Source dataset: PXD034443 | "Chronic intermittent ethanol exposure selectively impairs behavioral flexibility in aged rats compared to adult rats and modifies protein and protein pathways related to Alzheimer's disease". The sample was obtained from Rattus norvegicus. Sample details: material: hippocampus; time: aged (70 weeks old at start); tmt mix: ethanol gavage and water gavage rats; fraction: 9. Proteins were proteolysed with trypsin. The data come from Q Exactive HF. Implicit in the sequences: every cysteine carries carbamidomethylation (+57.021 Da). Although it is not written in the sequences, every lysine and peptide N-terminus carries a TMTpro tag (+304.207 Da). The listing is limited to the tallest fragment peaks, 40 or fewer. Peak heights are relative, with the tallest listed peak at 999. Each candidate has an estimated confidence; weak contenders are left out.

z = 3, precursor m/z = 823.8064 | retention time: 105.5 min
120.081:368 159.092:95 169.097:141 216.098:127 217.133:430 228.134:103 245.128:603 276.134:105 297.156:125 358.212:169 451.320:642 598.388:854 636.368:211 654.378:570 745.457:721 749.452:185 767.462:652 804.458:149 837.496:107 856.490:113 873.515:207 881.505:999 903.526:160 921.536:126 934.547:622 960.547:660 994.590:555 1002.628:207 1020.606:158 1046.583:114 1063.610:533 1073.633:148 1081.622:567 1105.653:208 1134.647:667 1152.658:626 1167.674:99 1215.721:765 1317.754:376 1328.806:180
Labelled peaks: 451.320 [y(1) +K]; 598.388 [y(2) +F]; 745.457 [y(3) +F]; 873.515 [y(4) +Q]; 960.547 [y(5) +S]; 1073.633 [y(6) +I]; 1317.754 [y(8) +PF]; 654.378 [b(3) +TFT]; 767.462 [b(4) +L]; 881.505 [b(5) +N]; 994.590 [b(6) +L]; 1081.622 [b(7) +S]; 1152.658 [b(8) +A]; 856.490 [y(4)-NH3]; 636.368 [b(3)-H2O]; 749.452 [b(4)-H2O]; 1063.610 [b(7)-H2O]; 1134.647 [b(8)-H2O]; 169.097 [AP internal]; 216.098 [SQ internal]; 217.133 [PF-CO internal]; 228.134 [LN internal]; 245.128 [PF internal]; 276.134 [QF internal]; 358.212 [PFI internal]; 120.081 [immonium F]
Hits:
- TFTLNLSAPFISQFFK (confidence 0.99)
Mass error: +0.4 ppm; Explained intensity: 78%; Stretches of unproven order: T1-T3, P9-F10